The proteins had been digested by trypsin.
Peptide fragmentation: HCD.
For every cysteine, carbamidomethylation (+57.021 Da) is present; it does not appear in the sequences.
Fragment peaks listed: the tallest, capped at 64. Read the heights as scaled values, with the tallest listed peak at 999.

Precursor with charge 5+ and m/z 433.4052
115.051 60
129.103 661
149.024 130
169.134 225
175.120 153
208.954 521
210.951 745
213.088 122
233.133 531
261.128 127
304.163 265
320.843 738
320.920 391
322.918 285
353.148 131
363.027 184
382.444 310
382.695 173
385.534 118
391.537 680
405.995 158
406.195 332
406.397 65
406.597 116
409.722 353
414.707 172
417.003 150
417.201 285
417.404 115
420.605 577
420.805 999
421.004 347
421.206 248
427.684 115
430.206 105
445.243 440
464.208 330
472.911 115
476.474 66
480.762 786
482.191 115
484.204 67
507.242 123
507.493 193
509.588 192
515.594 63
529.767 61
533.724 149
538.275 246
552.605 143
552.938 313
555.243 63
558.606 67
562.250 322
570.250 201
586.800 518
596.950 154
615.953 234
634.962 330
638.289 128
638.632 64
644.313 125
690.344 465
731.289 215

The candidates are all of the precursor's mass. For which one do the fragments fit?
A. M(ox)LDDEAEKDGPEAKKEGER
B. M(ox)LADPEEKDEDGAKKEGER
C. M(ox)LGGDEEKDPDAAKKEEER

The peptide is M(ox)LGGDEEKDPDAAKKEEER (C).

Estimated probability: 99%
Fragment ions: y1 = 175.120, a2 = 233.133, b2 = 261.128, y2 = 304.163, y8³⁺ = 320.843, y10³⁺ = 391.537, y6²⁺ = 409.722, precursor-CH4SO⁵⁺ = 420.605, precursor-CH4SO⁵⁺+i = 420.805, precursor-CH4SO⁵⁺+2i = 421.004, precursor-CH4SO⁵⁺+3i = 421.206, y7²⁺ = 445.243, y8²⁺ = 480.762, y13³⁺ = 515.594, y9-NH3²⁺ = 529.767, y9²⁺ = 538.275, b6-CH4SO = 555.243, y14³⁺ = 558.606, y4 = 562.250, y10²⁺ = 586.800, y15³⁺ = 596.950, y16³⁺ = 615.953, y17³⁺ = 634.962, y11²⁺ = 644.313, y5 = 690.344